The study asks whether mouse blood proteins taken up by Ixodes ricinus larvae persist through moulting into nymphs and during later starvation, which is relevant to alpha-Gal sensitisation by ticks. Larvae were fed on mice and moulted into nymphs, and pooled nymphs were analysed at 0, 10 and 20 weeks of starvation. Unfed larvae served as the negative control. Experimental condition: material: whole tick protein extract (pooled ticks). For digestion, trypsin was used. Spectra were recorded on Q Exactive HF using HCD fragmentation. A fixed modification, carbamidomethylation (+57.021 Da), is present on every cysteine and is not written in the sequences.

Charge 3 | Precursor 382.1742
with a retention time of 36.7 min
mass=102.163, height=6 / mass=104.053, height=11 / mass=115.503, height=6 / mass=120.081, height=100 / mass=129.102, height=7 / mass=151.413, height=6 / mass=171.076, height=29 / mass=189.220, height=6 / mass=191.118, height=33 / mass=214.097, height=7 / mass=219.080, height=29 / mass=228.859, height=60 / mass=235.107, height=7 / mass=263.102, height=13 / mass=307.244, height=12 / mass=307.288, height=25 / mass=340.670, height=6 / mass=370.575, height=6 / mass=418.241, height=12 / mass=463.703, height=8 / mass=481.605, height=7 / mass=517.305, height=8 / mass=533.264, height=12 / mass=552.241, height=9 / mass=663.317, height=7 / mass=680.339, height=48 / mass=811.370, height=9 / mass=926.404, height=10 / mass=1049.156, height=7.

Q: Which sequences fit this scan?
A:
1. AFDMFDRDK (confidence 99%)

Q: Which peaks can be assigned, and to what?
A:
104.053: M immonium
120.081: F immonium
129.102: y1-H2O
191.118: a2
235.107: int. FD-CO
263.102: int. FD
340.670: y5++
418.241: y3
463.703: y7++
533.264: y4
663.317: y5-NH3
680.339: y5
811.370: y6
926.404: y7

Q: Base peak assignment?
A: The ion F immonium accounts for m/z 120.081: the immonium ion of phenylalanine.

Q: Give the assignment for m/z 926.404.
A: The ion y7 accounts for m/z 926.404: the last 7 residues (DMFDRDK), charge 1+.

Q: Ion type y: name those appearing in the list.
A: y3, y4, y5, y6 and y7.

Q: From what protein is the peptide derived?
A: Putative calmodulin (A0A0K8RNT9), residues 60 to 68 (not unique: other genes encoding it, 1).